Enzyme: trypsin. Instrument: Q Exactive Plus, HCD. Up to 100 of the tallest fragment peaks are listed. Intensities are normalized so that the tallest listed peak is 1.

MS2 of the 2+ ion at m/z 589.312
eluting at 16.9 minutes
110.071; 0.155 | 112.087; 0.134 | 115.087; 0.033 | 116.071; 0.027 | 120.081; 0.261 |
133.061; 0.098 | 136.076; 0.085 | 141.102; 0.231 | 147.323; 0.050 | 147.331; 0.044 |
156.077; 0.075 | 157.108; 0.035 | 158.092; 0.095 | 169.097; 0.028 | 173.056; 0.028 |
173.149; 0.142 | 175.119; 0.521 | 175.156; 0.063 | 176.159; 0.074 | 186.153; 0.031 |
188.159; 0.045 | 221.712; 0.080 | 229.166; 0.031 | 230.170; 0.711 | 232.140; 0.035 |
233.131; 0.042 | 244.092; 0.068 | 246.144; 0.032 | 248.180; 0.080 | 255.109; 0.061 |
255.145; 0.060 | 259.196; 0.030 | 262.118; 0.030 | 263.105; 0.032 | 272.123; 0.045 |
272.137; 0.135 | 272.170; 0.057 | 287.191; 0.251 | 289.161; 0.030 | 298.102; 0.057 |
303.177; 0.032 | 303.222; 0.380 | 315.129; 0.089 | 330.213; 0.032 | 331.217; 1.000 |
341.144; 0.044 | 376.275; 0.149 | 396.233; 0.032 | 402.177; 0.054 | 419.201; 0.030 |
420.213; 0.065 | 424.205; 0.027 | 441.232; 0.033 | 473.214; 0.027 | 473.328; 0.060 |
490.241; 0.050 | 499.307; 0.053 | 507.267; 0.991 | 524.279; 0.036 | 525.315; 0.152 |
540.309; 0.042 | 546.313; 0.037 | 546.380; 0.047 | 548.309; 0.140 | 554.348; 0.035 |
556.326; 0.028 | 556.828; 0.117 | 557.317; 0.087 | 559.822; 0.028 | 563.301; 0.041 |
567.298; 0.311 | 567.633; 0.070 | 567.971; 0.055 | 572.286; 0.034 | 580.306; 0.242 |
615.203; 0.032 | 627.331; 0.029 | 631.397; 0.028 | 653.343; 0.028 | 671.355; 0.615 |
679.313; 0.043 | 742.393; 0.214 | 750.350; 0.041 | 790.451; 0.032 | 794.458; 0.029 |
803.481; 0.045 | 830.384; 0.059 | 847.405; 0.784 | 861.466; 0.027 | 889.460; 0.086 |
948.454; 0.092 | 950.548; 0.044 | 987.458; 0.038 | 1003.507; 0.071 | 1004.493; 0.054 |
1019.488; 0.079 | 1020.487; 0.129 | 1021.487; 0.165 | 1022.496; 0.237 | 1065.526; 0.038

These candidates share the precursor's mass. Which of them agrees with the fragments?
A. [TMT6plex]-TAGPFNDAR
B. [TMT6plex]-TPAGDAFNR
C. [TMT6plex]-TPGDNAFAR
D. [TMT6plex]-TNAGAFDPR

B; [TMT6plex]-TPAGDAFNR.

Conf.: 99%
Identified fragments: 112.087 = imm. R-NH3; 120.081 = imm. F; 141.102 = int. PA-CO; 157.108 = y1-H2O; 158.092 = y1-NH3; 169.097 = int. PA; 173.056 = int. GD; 175.119 = y1; 230.170 = intact tag; 244.092 = int. AGD; 262.118 = int. FN; 272.137 = y2-NH3; 289.161 = y2; 303.222 = a1; 315.129 = int. AGDA; 331.217 = b1; 341.144 = int. PAGD; 419.201 = y3-NH3; 424.205 = y8++; 490.241 = y4-NH3; 499.307 = b3; 507.267 = y4; 556.326 = b4; 580.306 = precursor-H2O++; 653.343 = b5-H2O; 671.355 = b5; 679.313 = y6; 742.393 = b6; 750.350 = y7; 830.384 = y8-NH3; 847.405 = y8; 861.466 = a7; 889.460 = b7; 1003.507 = b8